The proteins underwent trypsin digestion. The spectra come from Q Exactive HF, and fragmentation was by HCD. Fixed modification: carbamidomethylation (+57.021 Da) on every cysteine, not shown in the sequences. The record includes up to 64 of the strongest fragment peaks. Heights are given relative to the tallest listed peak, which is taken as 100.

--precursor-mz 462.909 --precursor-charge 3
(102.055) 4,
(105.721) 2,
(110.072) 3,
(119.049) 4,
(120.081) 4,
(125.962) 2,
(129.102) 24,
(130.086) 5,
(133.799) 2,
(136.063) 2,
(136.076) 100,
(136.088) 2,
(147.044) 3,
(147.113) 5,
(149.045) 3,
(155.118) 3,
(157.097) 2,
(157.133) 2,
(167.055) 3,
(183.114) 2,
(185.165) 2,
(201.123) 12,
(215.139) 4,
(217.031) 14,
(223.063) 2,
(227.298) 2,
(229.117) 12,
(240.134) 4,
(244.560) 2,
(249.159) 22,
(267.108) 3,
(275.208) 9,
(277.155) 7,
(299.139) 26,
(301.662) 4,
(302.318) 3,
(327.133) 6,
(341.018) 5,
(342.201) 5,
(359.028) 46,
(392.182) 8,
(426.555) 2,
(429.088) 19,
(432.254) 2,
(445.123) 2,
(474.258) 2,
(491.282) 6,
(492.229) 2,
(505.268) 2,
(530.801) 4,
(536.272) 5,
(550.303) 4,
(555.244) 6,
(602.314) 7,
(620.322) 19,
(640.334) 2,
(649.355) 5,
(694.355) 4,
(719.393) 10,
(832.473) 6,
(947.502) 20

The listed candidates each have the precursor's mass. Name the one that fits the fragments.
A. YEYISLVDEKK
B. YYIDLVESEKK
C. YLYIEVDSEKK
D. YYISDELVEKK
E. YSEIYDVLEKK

Option B: YYIDLVESEKK.

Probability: 0.99
Matched peaks: imm. E (102.055) | y1-H2O+ (129.102) | y1-NH3+ (130.086) | imm. Y (136.076) | y1+ (147.113) | ID-CO internal (201.123) | ID internal (229.117) | YI-CO internal (249.159) | y2+ (275.208) | YI internal (277.155) | a2+ (299.139) | y5-H2O++ (301.662) | b2+ (327.133) | IDL internal (342.201) | YID internal (392.182) | y8++ (474.258) | y4+ (491.282) | YIDL internal (505.268) | y9++ (530.801) | b4+ (555.244) | y5-H2O+ (602.314) | y5+ (620.322) | y6+ (719.393) | y7+ (832.473) | y8+ (947.502)